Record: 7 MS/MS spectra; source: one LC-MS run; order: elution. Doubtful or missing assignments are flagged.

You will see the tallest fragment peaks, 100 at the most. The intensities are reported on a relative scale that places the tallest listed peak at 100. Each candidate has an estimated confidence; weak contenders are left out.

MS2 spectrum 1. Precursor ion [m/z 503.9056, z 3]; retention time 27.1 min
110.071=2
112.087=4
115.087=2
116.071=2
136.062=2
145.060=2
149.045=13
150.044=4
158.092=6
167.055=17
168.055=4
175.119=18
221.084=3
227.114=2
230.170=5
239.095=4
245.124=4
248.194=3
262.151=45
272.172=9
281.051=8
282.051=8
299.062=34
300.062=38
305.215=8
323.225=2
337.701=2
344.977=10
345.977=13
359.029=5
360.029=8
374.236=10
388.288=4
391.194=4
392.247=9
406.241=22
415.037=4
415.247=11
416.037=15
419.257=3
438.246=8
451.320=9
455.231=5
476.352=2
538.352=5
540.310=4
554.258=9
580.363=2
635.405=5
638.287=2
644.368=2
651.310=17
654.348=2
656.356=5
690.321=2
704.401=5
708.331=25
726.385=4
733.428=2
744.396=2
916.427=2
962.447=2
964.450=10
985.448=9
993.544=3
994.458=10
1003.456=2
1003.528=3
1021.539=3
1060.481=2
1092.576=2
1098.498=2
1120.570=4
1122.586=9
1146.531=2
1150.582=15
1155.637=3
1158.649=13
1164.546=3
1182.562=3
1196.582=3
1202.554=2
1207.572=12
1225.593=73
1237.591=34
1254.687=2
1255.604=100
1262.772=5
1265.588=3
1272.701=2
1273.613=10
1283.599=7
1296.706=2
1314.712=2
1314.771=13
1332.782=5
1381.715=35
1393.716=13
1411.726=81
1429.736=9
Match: [TMTpro]-SS[Phospho]SRGPYESR
Match confidence: 50%
Could also be: [TMTpro]-SSS[Phospho]RGPYESR (confidence 45%)
Ion assignments under the best match: {"175.119": "y1", "262.151": "y2", "391.194": "y3", "554.258": "y4", "651.310": "y5", "708.331": "y6", "392.247": "b1", "158.092": "y1-NH3", "245.124": "y2-NH3", "690.321": "y6-H2O", "704.401": "b4-H3PO4", "1021.539": "b7-H3PO4", "1150.582": "b8-H3PO4", "112.087": "imm. R-NH3", "305.215": "intact tag"}

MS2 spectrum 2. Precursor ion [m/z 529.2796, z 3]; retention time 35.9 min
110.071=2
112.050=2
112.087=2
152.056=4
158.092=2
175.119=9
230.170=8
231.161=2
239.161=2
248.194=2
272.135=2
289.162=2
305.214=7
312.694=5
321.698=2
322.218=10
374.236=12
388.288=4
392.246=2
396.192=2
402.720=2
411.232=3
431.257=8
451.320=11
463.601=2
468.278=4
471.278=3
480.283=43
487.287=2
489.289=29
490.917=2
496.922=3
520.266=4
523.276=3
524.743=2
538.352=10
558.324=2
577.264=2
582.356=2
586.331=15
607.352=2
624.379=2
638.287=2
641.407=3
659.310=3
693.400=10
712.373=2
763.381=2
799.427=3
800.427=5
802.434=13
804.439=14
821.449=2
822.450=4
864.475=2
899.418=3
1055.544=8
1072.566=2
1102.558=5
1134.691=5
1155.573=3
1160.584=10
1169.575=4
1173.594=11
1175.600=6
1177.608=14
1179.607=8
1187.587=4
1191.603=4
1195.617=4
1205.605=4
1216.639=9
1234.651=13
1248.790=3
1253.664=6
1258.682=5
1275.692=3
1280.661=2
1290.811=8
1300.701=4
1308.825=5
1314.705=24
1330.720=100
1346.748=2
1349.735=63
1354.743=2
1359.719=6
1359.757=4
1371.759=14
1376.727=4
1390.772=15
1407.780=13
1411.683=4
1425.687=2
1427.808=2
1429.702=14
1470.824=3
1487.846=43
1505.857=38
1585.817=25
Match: [TMTpro]-YRS[Phospho]QESK[TMTpro]
Match confidence: 90%
Mods: a TMTpro tag on the N-terminus, phosphorylation on S3 and a TMTpro tag on K7
Ion assignments: {"451.320": "y1", "538.352": "y2", "468.278": "b1", "624.379": "b2", "312.694": "b2(2+)", "396.192": "b3(2+)", "524.743": "b5(2+)", "864.475": "y5-H3PO4", "607.352": "b2-NH3", "693.400": "b3-H3PO4", "411.232": "b4-H3PO4(2+)", "763.381": "a3", "523.276": "precursor-H2O(3+)", "1585.817": "precursor", "112.087": "imm. R-NH3", "305.214": "intact tag"}

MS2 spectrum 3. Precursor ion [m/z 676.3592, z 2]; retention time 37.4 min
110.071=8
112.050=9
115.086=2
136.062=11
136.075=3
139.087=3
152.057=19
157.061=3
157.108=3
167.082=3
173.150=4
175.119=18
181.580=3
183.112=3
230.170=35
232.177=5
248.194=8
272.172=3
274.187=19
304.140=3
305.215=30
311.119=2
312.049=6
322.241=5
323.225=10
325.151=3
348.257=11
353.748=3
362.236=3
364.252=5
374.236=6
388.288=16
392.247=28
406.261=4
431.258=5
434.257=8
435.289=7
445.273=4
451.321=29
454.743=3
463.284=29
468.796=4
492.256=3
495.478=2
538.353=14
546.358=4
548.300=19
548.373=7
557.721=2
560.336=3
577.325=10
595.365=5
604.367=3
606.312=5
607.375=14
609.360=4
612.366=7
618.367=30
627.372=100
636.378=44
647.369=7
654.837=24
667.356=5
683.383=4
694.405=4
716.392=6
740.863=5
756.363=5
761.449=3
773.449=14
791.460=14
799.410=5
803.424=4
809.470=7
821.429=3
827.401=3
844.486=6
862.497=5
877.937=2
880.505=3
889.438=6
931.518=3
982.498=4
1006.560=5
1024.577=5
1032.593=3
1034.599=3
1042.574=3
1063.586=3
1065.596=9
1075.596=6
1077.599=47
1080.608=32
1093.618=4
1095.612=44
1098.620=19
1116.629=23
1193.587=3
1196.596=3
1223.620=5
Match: [TMTpro]-SAPSS[Phospho]SK[TMTpro]
Match confidence: 98%
Mods: a TMTpro tag on the N-terminus, phosphorylation on S5 and a TMTpro tag on K7
Ion assignments: {"451.321": "y1", "538.353": "y2", "889.438": "y5", "392.247": "b1", "463.284": "b2", "560.336": "b3", "647.369": "b4", "607.375": "y3-H3PO4", "694.405": "y4-H3PO4", "791.460": "y5-H3PO4", "862.497": "y6-H3PO4", "445.273": "b2-H2O", "716.392": "b5-H3PO4", "803.424": "b6-H3PO4", "364.252": "a1", "435.289": "a2", "627.372": "precursor-H3PO4(2+)", "667.356": "precursor-H2O(2+)", "305.215": "intact tag"}

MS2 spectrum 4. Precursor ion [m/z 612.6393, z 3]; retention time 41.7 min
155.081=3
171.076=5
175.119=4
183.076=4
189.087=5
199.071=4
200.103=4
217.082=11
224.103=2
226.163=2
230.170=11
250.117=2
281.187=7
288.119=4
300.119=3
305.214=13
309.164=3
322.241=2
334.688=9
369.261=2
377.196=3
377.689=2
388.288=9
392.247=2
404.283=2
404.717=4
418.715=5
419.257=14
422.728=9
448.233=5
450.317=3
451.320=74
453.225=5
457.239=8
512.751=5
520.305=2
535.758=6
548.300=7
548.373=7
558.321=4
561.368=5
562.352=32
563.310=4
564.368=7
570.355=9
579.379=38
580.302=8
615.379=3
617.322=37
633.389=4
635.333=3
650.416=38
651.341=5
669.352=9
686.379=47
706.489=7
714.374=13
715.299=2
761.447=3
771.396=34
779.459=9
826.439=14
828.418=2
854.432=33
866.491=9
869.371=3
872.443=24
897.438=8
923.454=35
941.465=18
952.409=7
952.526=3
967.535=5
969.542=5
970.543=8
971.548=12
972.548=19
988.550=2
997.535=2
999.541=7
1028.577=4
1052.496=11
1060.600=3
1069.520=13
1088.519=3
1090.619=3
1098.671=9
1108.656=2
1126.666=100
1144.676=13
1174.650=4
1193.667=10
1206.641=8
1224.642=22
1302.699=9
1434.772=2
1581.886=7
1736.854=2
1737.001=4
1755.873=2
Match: [TMTpro]-NES[Phospho]PGTSEAQK[TMTpro]
Match confidence: 99%
Mods: a TMTpro tag on the N-terminus, phosphorylation on S3 and a TMTpro tag on K11
Ion assignments: {"451.320": "y1", "226.163": "y1(2+)", "579.379": "y2", "650.416": "y3", "779.459": "y4", "866.491": "y5", "967.535": "y6", "419.257": "b1", "548.300": "b2", "715.299": "b3", "869.371": "b5", "561.368": "y2-H2O", "562.352": "y2-NH3", "633.389": "y3-NH3", "761.447": "y4-H2O", "617.322": "b3-H3PO4", "714.374": "b4-H3PO4", "771.396": "b5-H3PO4", "872.443": "b6-H3PO4", "952.409": "b6-H2O", "1088.519": "b8-H3PO4", "520.305": "a2", "288.119": "int(SEA)", "305.214": "intact tag"}

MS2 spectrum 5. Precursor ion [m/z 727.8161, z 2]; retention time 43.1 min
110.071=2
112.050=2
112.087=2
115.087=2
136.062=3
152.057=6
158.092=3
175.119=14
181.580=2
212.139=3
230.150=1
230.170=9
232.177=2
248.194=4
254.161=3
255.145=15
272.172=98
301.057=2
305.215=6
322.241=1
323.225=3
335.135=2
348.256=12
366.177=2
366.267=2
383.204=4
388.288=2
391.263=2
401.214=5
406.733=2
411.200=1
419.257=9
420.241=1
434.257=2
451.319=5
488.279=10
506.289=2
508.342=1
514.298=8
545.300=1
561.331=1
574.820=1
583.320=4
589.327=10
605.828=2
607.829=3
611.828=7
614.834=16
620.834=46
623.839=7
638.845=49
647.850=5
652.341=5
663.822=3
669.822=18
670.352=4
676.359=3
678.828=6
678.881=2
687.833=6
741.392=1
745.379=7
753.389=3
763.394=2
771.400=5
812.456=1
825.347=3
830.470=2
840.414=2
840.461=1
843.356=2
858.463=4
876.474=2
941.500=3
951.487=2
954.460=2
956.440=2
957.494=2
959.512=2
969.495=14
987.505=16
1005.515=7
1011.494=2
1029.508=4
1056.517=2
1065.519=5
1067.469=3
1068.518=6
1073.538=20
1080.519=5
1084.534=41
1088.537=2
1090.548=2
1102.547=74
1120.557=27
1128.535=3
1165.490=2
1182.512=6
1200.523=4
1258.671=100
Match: [TMTpro]-NS[Phospho]TSS[Phospho]IEPR
Match confidence: 80%
Could also be: [TMTpro]-NST[Phospho]SS[Phospho]IEPR (confidence 20%)
Ion assignments under the best match: {"175.119": "y1", "272.172": "y2", "401.214": "y3", "514.298": "y4", "419.257": "b1", "158.092": "y1-NH3", "254.161": "y2-H2O", "255.145": "y2-NH3", "383.204": "y3-H2O", "583.320": "y5-H3PO4", "670.352": "y6-H3PO4", "771.400": "y7-H3PO4", "488.279": "b2-H3PO4", "589.327": "b3-H3PO4", "676.359": "b4-H3PO4", "843.356": "b5-H3PO4", "956.440": "b6-H3PO4", "391.263": "a1", "678.828": "precursor-H3PO4(2+)", "112.087": "imm. R-NH3", "305.215": "intact tag"}

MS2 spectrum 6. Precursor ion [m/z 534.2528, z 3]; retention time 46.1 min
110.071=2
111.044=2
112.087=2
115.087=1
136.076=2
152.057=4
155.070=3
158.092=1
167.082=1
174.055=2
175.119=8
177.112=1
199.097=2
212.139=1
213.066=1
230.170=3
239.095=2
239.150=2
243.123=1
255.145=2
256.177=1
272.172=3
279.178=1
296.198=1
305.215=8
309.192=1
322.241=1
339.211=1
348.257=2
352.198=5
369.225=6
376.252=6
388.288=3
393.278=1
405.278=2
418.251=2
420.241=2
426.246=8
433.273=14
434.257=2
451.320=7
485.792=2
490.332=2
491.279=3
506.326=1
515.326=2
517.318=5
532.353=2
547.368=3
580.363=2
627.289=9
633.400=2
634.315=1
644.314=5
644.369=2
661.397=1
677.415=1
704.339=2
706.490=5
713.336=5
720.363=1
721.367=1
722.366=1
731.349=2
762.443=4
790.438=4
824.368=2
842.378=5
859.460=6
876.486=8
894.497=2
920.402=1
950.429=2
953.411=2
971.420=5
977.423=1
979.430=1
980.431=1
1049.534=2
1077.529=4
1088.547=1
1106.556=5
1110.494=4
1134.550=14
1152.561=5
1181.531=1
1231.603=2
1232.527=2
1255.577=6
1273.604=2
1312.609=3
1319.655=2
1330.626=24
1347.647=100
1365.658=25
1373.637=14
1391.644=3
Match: [TMTpro]-DPAPGES[Phospho]GHPPR
Match confidence: 80%
Could also be: [TMTpro]-DPAPGES[Phospho]HGPPR (confidence 5%)
Ion assignments under the best match: {"175.119": "y1", "272.172": "y2", "369.225": "y3", "420.241": "b1", "1232.527": "b9", "158.092": "y1-NH3", "255.145": "y2-NH3", "352.198": "y3-NH3", "1134.550": "b9-H3PO4", "1231.603": "b10-H3PO4", "110.071": "imm. H", "112.087": "imm. R-NH3", "305.215": "intact tag"}

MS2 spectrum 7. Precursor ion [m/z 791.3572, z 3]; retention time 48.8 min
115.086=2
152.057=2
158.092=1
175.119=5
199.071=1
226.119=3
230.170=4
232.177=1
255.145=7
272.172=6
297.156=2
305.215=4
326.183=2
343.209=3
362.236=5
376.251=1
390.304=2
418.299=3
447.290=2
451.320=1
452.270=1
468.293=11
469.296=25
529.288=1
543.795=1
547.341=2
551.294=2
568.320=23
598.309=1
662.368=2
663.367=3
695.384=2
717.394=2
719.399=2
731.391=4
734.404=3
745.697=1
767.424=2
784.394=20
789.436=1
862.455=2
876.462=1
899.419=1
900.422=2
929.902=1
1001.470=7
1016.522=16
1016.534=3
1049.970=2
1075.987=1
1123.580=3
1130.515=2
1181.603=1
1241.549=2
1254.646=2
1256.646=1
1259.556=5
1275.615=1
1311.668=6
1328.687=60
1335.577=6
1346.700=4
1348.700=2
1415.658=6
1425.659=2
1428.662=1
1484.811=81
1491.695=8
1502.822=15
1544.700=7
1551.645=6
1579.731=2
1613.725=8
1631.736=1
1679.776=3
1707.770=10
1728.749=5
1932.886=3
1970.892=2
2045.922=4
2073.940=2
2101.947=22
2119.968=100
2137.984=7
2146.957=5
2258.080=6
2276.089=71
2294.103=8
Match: [TMTpro]-LEDS[Phospho]EREETDSEPQAPR
Match confidence: 70%
Could also be: [TMTpro]-LEDSEREET[Phospho]DSEPQAPR (confidence 20%)
Ion assignments under the best match: {"175.119": "y1", "272.172": "y2", "343.209": "y3", "568.320": "y5", "784.394": "y7", "899.419": "y8", "418.299": "b1", "547.341": "b2", "662.368": "b3", "158.092": "y1-NH3", "255.145": "y2-NH3", "326.183": "y3-NH3", "551.294": "y5-NH3", "731.391": "b4-H3PO4", "1016.534": "b6-H3PO4", "390.304": "a1", "305.215": "intact tag"}

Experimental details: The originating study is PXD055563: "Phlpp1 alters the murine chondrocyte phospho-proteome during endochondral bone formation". Origin (species): Mus musculus. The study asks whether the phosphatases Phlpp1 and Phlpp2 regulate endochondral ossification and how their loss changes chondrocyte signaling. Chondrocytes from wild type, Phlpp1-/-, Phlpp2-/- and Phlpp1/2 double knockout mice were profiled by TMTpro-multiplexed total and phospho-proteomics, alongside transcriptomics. Experimental condition: material: chondrocytes; extract: phosphopeptide enriched (Fe-NTA); fraction: 10. Protein digestion was performed with trypsin. Acquisition was done on Orbitrap Fusion Lumos.